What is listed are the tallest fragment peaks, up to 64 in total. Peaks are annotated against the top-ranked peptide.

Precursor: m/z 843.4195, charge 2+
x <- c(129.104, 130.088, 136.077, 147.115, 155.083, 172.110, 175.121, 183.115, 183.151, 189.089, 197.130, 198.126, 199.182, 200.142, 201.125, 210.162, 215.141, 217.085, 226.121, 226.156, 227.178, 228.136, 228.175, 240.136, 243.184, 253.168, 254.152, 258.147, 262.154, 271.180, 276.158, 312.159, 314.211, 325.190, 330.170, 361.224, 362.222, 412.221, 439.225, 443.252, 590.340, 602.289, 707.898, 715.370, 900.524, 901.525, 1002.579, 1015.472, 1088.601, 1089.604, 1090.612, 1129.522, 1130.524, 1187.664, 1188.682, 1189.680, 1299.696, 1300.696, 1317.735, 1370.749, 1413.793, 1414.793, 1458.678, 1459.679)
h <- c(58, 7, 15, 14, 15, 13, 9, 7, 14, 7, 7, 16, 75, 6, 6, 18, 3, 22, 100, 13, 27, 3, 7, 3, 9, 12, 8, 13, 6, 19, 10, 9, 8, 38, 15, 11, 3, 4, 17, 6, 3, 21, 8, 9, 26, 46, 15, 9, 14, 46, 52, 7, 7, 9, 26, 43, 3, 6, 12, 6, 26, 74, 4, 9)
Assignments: 147.115 y1 +K | 276.158 y2 +E | 439.225 y3 +Y | 602.289 y4 +Y | 715.370 y5 +L | 1015.472 y8 +GNE | 1130.524 y9 +N(deam) | 1459.679 y12 +SEL | 227.178 b2 +II | 314.211 b3 +S | 443.252 b4 +E | 129.104 y1-H2O | 130.088 y1-NH3 | 258.147 y2-H2O | 199.182 a2 | 312.159 int ISE-H2O | 330.170 int ISE | 136.077 imm. Y
Matches:
#1 IISELN(deam)GNELYYEK, fairly confident, 95%
Elemental formula: C76H116N16O27; Mass error: +2.9 ppm; Cleavages seen: 10 of 13; Measured neutral mass: 1684.824 Da; Order taken from the database: G7-E9

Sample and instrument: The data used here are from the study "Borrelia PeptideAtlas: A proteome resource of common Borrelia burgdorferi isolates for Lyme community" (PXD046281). The sample is from Borreliella burgdorferi. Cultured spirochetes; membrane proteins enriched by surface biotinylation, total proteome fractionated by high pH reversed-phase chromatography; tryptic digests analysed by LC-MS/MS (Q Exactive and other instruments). Sample details: strain: B31; time: stationary phase; method: Q Exactive.